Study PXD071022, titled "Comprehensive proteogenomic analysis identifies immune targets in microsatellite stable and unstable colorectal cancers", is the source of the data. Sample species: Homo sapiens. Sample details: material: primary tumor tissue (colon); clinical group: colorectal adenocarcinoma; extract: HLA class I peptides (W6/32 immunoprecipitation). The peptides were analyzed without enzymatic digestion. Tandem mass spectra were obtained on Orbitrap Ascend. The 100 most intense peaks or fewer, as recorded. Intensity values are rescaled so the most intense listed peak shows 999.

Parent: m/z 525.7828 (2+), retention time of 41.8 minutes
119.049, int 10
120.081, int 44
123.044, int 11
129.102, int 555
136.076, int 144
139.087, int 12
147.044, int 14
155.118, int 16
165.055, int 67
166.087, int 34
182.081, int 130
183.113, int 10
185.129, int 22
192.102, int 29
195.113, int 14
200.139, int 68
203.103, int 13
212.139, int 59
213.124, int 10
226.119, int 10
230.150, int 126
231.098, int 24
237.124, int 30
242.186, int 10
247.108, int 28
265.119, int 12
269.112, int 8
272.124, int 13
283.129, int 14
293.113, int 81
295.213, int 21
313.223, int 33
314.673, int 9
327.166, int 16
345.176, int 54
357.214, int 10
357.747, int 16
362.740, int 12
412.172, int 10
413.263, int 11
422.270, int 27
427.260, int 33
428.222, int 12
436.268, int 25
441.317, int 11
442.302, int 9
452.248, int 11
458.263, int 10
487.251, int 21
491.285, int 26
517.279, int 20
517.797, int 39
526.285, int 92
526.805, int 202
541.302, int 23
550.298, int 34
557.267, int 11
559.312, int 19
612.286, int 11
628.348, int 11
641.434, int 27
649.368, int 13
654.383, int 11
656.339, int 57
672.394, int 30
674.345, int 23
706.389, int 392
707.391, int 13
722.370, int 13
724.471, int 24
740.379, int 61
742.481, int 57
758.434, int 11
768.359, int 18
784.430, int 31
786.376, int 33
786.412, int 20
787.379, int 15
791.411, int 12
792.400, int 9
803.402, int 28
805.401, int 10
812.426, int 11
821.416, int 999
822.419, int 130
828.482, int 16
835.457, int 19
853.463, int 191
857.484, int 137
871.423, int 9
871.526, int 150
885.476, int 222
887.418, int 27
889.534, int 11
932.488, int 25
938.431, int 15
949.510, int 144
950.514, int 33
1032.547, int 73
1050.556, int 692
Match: TKDGVREVF, almost certain
Modified residues: none
Bond coverage: 7 of 8
Species: Homo sapiens
Precursor neutral mass: 1049.551 Da
Labelled peaks:
ion	m/z
y(7)	821.416
precursor	1050.556
y(6)	706.389
b(8)	885.476
y(8)	949.510
a(8)	857.484
y(7) isotope	822.419
b(2)	230.150
b(2)-H2O	212.139
b(3)	345.176
imm F	120.081
y(4)	550.298
y(1)	166.087
y(8) isotope	950.514
y(7)-H2O	803.402
y(8)-NH3	932.488
b(7)	786.412
b(3)-H2O	327.166
y(6) isotope	707.391
internal-DGV	272.124
y(5)	649.368
b(2)-NH3	213.124